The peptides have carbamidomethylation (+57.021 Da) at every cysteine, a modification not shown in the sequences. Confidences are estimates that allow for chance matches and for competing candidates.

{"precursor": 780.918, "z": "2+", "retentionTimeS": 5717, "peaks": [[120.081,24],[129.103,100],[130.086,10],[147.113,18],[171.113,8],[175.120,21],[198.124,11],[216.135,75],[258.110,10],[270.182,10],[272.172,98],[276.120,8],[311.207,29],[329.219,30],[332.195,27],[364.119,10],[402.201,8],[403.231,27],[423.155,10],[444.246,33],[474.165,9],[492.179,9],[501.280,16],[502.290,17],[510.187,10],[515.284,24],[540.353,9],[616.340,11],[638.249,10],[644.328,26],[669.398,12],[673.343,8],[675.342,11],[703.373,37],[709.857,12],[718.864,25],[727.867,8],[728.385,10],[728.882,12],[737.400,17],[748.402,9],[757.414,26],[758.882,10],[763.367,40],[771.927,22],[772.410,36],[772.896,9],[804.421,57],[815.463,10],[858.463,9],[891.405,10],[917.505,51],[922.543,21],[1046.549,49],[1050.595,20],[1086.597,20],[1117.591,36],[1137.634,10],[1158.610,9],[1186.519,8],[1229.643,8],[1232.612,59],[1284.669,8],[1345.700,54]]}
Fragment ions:
* 147.113 = y1
* 332.195 = y3
* 403.231 = y4
* 616.340 = y6
* 703.373 = y7
* 804.421 = y8
* 917.505 = y9
* 1046.549 = y10
* 1117.591 = y11
* 1232.612 = y12
* 1345.700 = y13
* 673.343 = y13^2
* 737.400 = y14^2
* 216.135 = b2
* 329.219 = b3
* 444.246 = b4
* 515.284 = b5
* 644.328 = b6
* 757.414 = b7
* 858.463 = b8
* 1158.610 = b11
* 1229.643 = b12
* 129.103 = y1-H2O
* 130.086 = y1-NH3
* 728.385 = y14-H2O^2
* 728.882 = y14-NH3^2
* 198.124 = b2-H2O
* 311.207 = b3-H2O
* 772.410 = precursor-NH3^2
* 171.113 = internal VA
* 402.201 = internal TSNV
Likeliest peptide: SKLDAELTSNVAGQK
Match probability: 99%
Formula: C65H113N19O25
Calculated mass: 1559.8155 Da
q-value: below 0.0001
Measured neutral mass: 1559.821 Da
Order taken from the database: N10-V11, G13-Q14

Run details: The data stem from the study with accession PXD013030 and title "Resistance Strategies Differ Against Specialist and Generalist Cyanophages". Sample details: organism: Synechococcus; treatment: cyanophage infection. Proteins were subjected to digestion with trypsin. Acquisition details: instrument Q Exactive, fragmentation HCD.